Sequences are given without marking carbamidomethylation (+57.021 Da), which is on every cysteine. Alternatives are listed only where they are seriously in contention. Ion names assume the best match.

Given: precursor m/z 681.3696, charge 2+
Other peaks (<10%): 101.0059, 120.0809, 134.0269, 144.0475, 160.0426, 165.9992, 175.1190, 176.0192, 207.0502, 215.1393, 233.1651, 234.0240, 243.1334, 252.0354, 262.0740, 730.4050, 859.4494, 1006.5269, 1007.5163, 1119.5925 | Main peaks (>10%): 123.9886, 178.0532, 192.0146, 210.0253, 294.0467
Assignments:
* 175.1190 = y_1 +R
* 730.4050 = y_6
* 859.4494 = y_7 +E
* 1006.5269 = y_8 +F
* 1119.5925 = y_9 +I
* 243.1334 = b_2 +LE
* 215.1393 = a_2
* 120.0809 = imm(F)
Candidate: LEIFEEEIALR
Assignment confidence: fairly confident, 90%
Molecular formula: C62H100N14O20 | Error: +0.6 ppm | Explained intensity: 12% | Backbone bonds with an ion: 5 of 10 | Measured neutral mass: 1360.725 Da | Residues the ladder does not order: L1-E2, E6-L10

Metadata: Proteins were proteolysed with trypsin. Spectrometer: Orbitrap Fusion. Multiply charged fragments may be listed at their singly charged m/z, since the data were charge-deconvoluted.